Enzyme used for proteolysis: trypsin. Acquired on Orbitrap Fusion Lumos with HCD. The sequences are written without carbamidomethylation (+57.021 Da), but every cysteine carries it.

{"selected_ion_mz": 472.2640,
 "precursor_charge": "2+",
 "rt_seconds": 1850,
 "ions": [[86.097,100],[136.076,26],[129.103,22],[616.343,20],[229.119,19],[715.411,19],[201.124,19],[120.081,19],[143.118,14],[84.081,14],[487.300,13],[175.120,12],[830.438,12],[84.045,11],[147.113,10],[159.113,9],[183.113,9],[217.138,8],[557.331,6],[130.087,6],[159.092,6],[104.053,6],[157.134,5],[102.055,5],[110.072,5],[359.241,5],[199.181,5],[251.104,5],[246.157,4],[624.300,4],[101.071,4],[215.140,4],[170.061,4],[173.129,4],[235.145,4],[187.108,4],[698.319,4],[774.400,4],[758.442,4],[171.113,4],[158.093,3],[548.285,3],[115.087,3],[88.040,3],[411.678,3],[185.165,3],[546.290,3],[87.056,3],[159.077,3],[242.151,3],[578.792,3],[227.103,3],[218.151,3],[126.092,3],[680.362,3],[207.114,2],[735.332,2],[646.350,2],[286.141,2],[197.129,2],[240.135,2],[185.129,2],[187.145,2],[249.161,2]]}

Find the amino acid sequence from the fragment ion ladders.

A precursor at m/z 472.2640 with charge 2+ means a neutral mass of 942.513 Da.

y ions: C-terminus first, starting mass water plus a proton (19.018):
y1 175.120: +156.102 = R
y2 246.157: +71.037 = A
y3 359.241: +113.084 = L/I
y4 487.300: +128.059 = Q
y5 616.343: +129.043 = E
y6 715.411: +99.068 = V
y7 830.438: +115.027 = D
Remaining mass between the last y ion and MH+: 113.08 = L/I

The match is the peptide LDVEQLAR. Its calculated mass is 942.513 Da. Caveat: nothing in these steps tells L from I.

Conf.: 99%
Labelled peaks: 86.10 (imm L/I), 616.34 (y5), 229.12 (b2), 715.41 (y6), 201.12 (a2), 487.30 (y4), 175.12 (y1), 830.44 (y7), 84.05 (imm E-H2O), 157.13 (int. LA-CO), 102.06 (imm E), 359.24 (y3), 246.16 (y2), 101.07 (imm Q), 158.09 (y1-NH3), 88.04 (imm D), 242.15 (int. QL), 680.36 (b6-H2O), 185.13 (int. LA)